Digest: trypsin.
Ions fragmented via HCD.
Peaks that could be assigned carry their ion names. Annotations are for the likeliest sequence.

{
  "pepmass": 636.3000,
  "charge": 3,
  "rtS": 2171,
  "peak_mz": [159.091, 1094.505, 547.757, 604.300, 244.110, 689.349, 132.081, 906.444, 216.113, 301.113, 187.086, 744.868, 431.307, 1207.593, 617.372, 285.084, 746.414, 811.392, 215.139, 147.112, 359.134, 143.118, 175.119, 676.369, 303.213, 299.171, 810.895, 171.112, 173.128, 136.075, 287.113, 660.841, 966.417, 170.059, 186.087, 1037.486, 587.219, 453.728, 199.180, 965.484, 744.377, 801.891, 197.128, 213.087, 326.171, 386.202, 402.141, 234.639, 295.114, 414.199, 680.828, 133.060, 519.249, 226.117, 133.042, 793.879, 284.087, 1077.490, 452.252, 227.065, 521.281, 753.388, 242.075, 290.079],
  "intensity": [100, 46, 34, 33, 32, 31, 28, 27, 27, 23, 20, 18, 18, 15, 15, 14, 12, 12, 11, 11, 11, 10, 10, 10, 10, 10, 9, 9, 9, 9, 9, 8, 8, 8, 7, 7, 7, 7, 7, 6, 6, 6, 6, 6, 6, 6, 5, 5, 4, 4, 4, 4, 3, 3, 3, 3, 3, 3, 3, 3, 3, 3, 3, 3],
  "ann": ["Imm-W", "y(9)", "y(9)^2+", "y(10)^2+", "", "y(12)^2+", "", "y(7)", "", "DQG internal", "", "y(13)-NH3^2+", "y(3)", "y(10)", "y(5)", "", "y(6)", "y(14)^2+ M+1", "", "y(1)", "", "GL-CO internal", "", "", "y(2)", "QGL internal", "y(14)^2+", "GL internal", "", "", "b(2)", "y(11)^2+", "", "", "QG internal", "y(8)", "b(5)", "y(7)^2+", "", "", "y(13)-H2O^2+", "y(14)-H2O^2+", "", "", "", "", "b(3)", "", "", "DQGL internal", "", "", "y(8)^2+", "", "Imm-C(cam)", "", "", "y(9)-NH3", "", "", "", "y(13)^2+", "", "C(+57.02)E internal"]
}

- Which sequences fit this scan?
  (+43.01)-GWDQGLLGMC(+57.02)EGEKRK 99%

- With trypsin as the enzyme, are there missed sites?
  2, on the C-terminal side of K14 and R15.

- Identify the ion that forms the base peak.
  It is Imm-W at m/z 159.091: the immonium ion of tryptophan.